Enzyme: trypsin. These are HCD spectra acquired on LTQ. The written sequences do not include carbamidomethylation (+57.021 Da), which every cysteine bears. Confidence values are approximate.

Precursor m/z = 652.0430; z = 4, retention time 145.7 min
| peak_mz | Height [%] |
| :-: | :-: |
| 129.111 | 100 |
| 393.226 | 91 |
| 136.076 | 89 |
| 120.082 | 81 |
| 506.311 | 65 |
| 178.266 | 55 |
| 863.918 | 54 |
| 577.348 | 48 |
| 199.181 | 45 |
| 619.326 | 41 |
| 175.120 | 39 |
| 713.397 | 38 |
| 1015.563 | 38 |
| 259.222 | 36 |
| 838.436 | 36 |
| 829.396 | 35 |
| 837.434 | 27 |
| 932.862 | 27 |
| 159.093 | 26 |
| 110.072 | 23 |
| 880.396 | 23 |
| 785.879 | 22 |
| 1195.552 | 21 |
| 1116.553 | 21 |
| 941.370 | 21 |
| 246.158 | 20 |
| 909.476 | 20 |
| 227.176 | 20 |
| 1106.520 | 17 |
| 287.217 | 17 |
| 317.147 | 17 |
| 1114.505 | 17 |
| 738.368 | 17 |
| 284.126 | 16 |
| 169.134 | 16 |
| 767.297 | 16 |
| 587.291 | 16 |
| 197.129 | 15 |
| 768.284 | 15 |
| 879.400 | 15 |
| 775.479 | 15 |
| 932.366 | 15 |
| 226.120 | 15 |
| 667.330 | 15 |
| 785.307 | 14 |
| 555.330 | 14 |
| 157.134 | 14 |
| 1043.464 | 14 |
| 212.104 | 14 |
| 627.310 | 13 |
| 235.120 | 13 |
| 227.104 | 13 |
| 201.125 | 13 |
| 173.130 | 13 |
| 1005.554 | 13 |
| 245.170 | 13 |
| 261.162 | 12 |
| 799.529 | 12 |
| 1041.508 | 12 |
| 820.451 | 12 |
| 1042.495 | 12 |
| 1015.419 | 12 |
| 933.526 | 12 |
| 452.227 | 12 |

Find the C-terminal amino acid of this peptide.
That is arginine (R).

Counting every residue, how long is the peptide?
A total of 22 residues.

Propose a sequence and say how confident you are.
1) QMHSWDYSGPYHGYDGFAIFAR, secure

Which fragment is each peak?
y3 = 393.226, immonium Y = 136.076, immonium F = 120.082, y4 = 506.311, y5 = 577.348, y1 = 175.120, y15²⁺ = 829.396, b16-NH3²⁺ = 932.862, immonium W = 159.093, immonium H = 110.072, y14²⁺ = 785.879, y10 = 1116.553, b16²⁺ = 941.370, y2 = 246.158, b6-H2O = 767.297, b6-NH3 = 768.284, b16-H2O²⁺ = 932.366, b6 = 785.307, y11²⁺ = 627.310, int(IF) = 261.162, y9-NH3 = 1042.495

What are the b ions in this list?
b6 and b16.

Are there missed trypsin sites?
No.

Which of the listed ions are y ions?
y1, y2, y3, y4, y5, y10, y11, y14 and y15.